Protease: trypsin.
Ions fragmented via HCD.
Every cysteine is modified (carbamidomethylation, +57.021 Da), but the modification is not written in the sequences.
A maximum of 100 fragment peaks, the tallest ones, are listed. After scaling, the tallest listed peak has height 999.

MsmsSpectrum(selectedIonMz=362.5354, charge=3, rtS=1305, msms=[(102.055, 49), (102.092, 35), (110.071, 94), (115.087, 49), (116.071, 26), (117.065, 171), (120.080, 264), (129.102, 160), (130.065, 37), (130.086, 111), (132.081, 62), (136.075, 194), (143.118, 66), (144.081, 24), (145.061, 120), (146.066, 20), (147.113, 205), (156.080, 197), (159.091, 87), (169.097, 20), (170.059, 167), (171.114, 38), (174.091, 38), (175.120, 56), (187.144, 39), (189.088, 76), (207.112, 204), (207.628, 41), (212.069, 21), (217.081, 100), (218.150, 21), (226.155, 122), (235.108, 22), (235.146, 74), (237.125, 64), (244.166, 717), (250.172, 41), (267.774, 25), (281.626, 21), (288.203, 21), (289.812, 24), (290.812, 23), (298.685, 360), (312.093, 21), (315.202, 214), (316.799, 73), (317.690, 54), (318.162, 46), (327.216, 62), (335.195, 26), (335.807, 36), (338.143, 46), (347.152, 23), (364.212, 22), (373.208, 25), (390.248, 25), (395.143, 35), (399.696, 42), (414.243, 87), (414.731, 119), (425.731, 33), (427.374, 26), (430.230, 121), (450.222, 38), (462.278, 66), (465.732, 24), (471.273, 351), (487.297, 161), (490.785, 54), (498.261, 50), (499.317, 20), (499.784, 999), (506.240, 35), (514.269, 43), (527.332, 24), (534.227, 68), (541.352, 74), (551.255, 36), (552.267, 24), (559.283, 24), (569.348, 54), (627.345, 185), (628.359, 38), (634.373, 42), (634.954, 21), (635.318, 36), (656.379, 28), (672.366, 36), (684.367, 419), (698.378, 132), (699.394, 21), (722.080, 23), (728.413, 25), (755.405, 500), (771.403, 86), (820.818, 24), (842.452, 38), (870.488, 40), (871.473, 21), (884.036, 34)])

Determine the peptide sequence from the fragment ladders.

Charge 3+ and m/z 362.5354 put the neutral mass of the precursor at 1084.584 Da.

y ions read from the C-terminal end; the starting point is water plus a proton (19.018):
y1 147.113: +128.095 = K
y2 244.166: +97.053 = P
y3 315.202: +71.036 = A
y4 430.230: +115.028 = D
y5 559.283: +129.053 = E
y6 672.366: +113.083 = L/I
Whole peptide (MH+) minus the last y ion: 413.23 = a gap, not read here

Starting from a proton (1.007), the b series reads from the N-terminus:
b2 145.061: +144.054 = a gap that may be G + S (this step gives no order)
b4 414.243: +269.182 = a gap that may be L/I + R (this step gives no order)
b5 527.332: +113.089 = L/I
b6 656.379: +129.047 = E
b7 771.403: +115.024 = D
b8 842.452: +71.049 = A
Delta mass, final b ion to full peptide (MH+ minus water): 225.13 = a gap that may be K + P, or P + Q (this step gives no order)

That gives {144.054}{269.182}LEDAPK; these steps do not settle the rest. L is written for L/I.

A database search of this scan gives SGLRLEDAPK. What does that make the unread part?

SG weighs 144.053, for the gap of 144.054.
LR weighs 269.185, for the gap of 269.182.
Total: 1084.588 Da calculated, 1084.584 Da from the precursor.

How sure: secure, 99%
Assignments: 102.055 -> imm. E; 117.065 -> a2; 129.102 -> y1-18; 130.086 -> y1-17; 145.061 -> b2; 147.113 -> y1; 207.628 -> b4^2+; 226.155 -> y2-18; 244.166 -> y2; 315.202 -> y3; 327.216 -> internal-GLR; 414.243 -> b4; 414.731 -> y7^2+; 430.230 -> y4; 462.278 -> y8-18^2+; 471.273 -> y8^2+; 490.785 -> y9-18^2+; 499.784 -> y9^2+; 527.332 -> b5; 559.283 -> y5; 656.379 -> b6; 672.366 -> y6; 771.403 -> b7; 842.452 -> b8